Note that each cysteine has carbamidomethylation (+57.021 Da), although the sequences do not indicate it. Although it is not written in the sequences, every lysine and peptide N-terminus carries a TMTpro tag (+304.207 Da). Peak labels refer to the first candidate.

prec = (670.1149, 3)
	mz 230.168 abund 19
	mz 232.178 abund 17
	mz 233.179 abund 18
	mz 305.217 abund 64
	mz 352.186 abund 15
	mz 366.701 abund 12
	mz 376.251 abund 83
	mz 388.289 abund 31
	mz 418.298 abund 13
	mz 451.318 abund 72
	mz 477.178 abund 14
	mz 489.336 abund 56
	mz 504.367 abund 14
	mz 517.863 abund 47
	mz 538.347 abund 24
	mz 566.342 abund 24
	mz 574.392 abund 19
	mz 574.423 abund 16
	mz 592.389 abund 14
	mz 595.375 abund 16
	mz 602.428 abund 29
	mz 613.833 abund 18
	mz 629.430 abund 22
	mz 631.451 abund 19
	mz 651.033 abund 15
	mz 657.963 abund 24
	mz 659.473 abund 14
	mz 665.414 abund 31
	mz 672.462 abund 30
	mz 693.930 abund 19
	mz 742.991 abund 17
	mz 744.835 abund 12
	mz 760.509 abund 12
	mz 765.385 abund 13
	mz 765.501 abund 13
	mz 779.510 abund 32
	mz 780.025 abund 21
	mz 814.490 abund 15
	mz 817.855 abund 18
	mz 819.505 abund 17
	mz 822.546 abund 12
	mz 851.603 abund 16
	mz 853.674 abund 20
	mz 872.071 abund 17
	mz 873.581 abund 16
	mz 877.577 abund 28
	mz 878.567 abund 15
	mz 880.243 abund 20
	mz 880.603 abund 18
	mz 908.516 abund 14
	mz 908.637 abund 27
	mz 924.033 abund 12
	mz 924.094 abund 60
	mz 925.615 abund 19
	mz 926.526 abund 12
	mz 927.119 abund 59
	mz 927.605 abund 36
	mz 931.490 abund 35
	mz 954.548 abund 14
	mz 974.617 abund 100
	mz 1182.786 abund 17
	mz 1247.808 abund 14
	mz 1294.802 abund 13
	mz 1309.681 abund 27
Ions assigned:
| m/z | ion |
|---|---|
| 376.25 | b1+ |
| 451.32 | y1+ |
| 489.34 | b2+ |
| 517.86 | b4++ |
| 566.34 | y2+ |
| 574.42 | a3+ |
| 602.43 | b3+ |
| 629.43 | internal KPV |
| 659.47 | internal IIK |
| 665.41 | y3+ |
| 672.46 | b7++ |
| 760.51 | y8++ |
| 779.51 | b9++ |
| 877.58 | y5+ |
| 974.62 | y6+ |
Match: AIIKPVIVDK
Probability correct: 99%
Modified residues: only the fixed ones
Formula: C76[13C]21H169N15[15N]6O22
Calculated mass: 2007.3278 Da
Precursor mass error: -2.4 ppm
Bonds covered: 8 of 9
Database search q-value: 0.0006
Protein's organism: Homo sapiens
Residues the ladder does not order: V6-I7

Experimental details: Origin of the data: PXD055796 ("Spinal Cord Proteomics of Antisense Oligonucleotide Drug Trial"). Species: Homo sapiens. Proteolytic enzyme: trypsin. Instrument: Orbitrap Astral; fragmentation: HCD.